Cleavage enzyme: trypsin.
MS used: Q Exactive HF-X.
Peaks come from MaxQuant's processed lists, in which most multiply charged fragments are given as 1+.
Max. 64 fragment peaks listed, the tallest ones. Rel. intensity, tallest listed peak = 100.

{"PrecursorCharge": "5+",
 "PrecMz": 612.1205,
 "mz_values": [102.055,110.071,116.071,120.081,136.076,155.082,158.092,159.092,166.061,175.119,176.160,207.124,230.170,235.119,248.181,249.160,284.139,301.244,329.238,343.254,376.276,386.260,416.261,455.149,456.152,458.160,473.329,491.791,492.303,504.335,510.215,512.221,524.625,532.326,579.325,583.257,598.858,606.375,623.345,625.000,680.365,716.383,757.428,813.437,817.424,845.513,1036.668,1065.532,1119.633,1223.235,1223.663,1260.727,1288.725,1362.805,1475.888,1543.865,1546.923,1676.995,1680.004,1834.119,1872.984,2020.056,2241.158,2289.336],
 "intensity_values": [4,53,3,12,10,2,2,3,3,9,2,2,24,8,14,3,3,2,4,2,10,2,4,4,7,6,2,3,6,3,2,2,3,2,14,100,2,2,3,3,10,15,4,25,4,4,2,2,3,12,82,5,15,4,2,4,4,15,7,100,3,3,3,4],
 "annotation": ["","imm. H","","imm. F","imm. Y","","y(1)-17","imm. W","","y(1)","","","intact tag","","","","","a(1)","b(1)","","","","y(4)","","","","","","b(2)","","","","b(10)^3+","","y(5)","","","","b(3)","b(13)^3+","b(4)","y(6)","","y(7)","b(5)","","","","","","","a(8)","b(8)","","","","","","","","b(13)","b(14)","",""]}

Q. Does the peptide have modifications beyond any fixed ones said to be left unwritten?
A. Yes, it carries a TMT 6/10/11-plex tag on the N-terminus and a TMT 6/10/11-plex tag on K8.

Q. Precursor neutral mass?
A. Evaluating 5 × (m/z − 1.00728) gives 3055.566 Da.

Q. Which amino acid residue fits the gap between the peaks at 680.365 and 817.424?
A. A gap of 137.059 fits histidine (H), residue mass 137.059.

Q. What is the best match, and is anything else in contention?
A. [+229.1629]-VYMGHGGK[+229.1629]PWVSDFSHPHYLAGR
Confidence: firm

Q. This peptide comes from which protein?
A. Cytosolic non-specific dipeptidase (CNDP2, Q96KP4), residues 376 to 398.

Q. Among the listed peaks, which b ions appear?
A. b1, b2, b3, b4, b5, b8, b10, b13 and b14.

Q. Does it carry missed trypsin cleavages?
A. Count: 0.

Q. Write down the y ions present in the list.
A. y1, y4, y5, y6 and y7.